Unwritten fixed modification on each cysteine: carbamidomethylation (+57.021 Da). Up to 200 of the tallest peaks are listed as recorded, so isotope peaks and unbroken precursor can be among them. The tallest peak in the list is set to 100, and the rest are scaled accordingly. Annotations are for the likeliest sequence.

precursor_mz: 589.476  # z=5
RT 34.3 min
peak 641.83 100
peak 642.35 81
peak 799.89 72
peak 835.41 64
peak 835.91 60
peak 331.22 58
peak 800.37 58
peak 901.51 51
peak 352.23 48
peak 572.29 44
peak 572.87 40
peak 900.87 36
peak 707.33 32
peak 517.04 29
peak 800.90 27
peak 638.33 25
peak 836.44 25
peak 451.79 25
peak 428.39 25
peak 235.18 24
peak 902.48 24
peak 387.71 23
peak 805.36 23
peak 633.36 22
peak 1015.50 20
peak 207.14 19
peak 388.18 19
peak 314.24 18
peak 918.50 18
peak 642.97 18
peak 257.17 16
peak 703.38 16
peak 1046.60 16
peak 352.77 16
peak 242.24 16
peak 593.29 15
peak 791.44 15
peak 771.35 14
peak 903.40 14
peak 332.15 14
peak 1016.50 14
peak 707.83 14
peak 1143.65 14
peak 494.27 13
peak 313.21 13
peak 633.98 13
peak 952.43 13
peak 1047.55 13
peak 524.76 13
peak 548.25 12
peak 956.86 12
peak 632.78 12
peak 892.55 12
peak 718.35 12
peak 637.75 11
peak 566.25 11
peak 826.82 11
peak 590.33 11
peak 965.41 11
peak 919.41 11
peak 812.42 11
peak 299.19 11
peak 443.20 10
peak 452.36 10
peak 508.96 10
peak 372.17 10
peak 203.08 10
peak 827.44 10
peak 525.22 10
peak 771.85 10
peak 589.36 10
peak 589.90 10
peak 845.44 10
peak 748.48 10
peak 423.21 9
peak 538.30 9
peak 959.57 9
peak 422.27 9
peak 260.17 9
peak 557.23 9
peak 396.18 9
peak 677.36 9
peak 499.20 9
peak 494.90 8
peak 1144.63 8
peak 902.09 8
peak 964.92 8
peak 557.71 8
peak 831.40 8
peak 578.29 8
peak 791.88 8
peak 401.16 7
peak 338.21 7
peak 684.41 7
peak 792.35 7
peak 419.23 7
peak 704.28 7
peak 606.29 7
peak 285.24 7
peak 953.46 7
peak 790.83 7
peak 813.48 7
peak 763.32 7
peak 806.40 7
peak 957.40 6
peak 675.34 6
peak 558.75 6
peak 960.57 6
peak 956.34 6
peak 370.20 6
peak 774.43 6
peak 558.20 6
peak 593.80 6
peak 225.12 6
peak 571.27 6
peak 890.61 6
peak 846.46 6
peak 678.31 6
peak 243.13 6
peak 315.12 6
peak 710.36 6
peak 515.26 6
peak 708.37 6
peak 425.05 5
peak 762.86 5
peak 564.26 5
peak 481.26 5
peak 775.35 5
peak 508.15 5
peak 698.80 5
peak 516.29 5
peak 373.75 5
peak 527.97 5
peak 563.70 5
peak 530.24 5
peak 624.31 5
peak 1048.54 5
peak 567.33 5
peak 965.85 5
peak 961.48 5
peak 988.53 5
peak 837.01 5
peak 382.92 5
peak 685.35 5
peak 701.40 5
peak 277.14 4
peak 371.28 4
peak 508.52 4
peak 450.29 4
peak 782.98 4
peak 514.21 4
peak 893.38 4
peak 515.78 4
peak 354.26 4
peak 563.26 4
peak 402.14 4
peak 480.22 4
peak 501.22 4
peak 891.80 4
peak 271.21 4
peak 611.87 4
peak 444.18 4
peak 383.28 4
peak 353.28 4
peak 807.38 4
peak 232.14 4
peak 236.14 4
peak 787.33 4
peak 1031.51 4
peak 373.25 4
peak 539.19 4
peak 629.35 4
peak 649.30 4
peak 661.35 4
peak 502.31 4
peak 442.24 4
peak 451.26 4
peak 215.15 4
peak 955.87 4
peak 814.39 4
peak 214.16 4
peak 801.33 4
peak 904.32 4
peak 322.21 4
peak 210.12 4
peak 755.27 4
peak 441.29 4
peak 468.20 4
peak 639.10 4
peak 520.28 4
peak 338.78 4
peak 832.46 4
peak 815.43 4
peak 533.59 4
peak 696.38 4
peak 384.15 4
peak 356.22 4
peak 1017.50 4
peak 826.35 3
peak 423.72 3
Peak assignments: 331.22 [y2 +RR], 696.38 [y5 +YSD], 641.83 [y10²⁺], 799.89 [y13²⁺ +GQM], 835.41 [y14²⁺ +A], 900.87 [y15²⁺ +M], 964.92 [y16²⁺ +Q], 419.23 [b4], 566.25 [b5 +F], 703.38 [b6 +H], 352.23 [b6²⁺], 774.43 [b7 +A], 387.71 [b7²⁺], 845.44 [b8 +A], 423.21 [b8²⁺], 451.79 [b9²⁺ +G], 1015.50 [b10 +L], 1143.65 [b11 +Q], 572.29 [b11²⁺], 831.40 [b16²⁺], 313.21 [y2-H2O], 548.25 [b5-H2O], 314.24 [b3-H2O or y2-NH3], 707.33 [y11²⁺ or b20³⁺], 567.33 [b5+i], 704.28 [b6+i], 846.46 [b8+i], 1016.50 [b10+i], 1144.63 [b11+i]
Best match: PSFSFHAAGLQMAGQMPHSHQYSDRR
Confidence: 99%
Next best: none
PTMs: none | Molecular formula: C127H187N41O37S2 | Explained intensity: 30% | Bond coverage: 13 of 25 | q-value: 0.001 | Taxon: Homo sapiens | Cleavage: one end was not made by the enzyme | Stretches of unproven order: P1-S4, G14-M16, P17-Q21, Y22-D24

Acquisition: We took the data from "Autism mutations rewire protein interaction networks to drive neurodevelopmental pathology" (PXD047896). Biological source: Homo sapiens. Sample details: method: Orbitrap Fusion Lumos, label-free. Enzyme used for proteolysis: trypsin. How were the ions fragmented? By HCD. Fragment masses are of low resolution, good to about 0.5 m/z.